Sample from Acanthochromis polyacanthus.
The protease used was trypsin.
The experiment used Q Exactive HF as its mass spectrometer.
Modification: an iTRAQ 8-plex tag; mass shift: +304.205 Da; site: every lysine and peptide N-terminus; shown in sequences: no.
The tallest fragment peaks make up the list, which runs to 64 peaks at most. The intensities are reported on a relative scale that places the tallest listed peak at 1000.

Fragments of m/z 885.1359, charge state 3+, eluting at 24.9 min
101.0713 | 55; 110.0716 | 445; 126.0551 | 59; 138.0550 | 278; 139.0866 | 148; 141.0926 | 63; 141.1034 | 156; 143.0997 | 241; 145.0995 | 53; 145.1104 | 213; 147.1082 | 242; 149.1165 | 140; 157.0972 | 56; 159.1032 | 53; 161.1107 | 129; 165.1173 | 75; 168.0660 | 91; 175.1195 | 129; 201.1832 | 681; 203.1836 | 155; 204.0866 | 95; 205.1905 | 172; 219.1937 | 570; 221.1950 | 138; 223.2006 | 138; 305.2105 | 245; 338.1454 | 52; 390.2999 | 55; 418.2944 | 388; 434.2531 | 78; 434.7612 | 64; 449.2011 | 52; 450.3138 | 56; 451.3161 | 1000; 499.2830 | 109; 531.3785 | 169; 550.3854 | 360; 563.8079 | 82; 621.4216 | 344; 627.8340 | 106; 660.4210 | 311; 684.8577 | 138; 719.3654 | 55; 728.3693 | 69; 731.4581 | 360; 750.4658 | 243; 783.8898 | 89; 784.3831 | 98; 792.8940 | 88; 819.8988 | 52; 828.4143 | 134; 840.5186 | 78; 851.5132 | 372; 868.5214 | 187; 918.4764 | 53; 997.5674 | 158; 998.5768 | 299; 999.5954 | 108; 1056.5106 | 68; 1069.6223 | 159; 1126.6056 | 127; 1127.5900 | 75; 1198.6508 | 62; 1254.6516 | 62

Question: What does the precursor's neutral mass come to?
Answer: Computed: 2652.386 Da. Method: (m/z − 1.00728) × 3.

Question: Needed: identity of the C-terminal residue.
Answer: Lysine (K).

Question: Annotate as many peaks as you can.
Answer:
451.3161 y1 +K
550.3854 y2 +V
621.4216 y3 +A
750.4658 y4 +E
851.5132 y5 +T
998.5768 y6 +F
1069.6223 y7 +A
1198.6508 y8 +E
418.2944 b1 +L
531.3785 b2 +L
660.4210 b3 +E
731.4581 b4 +A
868.5214 b5 +H
434.7612 b5++
997.5674 b6 +E
499.2830 b6++
1126.6056 b7 +E
563.8079 b7++
1254.6516 b8 +Q
627.8340 b8++
684.8577 b9++ +N
728.3693 b10++ +S
792.8940 b11++ +E
828.4143 b12++ +A
719.3654 b10-H2O++
783.8898 b11-H2O++
784.3831 b11-NH3++
819.8988 b12-NH3++
390.2999 a1
840.5186 a5
338.1454 internal-EAH
449.2011 internal-EAFT
101.0713 Q immonium
110.0716 H immonium
305.2105 intact tag

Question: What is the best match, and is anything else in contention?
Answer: LLEAHEEQNSEAFTEAVK
Reliability: 99%
Competing matches: none

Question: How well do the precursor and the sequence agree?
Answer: Referenced to the computed m/z of 885.1358, the error is +0.1 ppm.

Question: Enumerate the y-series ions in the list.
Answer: y1, y2, y3, y4, y5, y6, y7 and y8.

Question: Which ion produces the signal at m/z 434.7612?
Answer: You are looking at b5++ at m/z 434.7612, which corresponds to the first 5 residues (LLEAH), charge 2+.

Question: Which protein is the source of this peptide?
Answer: NSF attachment protein beta (A0A3Q1GCT3), residues 248 to 265 (not unique: other genes encoding it, 4).